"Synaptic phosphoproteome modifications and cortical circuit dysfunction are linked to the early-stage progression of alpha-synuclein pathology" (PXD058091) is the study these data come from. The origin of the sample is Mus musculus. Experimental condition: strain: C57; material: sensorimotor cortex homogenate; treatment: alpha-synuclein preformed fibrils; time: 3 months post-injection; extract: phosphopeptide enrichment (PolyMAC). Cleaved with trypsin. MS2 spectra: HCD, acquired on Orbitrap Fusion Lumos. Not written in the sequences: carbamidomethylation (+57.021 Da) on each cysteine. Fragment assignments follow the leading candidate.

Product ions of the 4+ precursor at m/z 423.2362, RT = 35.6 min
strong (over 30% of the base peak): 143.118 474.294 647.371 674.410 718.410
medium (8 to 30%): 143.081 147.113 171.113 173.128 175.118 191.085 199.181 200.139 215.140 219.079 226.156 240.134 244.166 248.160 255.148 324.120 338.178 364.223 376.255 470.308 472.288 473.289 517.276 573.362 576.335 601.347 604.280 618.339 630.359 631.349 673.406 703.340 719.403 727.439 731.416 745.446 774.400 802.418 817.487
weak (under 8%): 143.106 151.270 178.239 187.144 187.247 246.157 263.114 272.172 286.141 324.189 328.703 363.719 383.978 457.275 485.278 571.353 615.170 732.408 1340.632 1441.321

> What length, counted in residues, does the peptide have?
17 amino acid residues.

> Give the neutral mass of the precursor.
It is 1688.916 Da, since (m/z − 1.00728) × 4 gives that value.

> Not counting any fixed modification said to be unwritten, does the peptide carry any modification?
No modifications to list.

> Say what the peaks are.
147.113: y1, 248.160: y2, 376.255: y3, 576.335: y5, 647.371: y6, 324.189: y6^2, 718.410: y7, 171.113: b2, 240.134: b3-H2O, 143.118: a2, 286.141: EGV internal

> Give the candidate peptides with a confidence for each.
GLSMAKEGVVAAAEKTK
Probability: 0.99

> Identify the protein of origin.
Beta-synuclein (Sncb, Q91ZZ3), residues 7 to 23.

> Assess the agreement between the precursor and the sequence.
The calculated m/z is 423.2356, so the error is +1.5 ppm.

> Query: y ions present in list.
y1, y2, y3, y5, y6 and y7.

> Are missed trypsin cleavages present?
Cleavage did not occur after K6 and K15; the total is 2.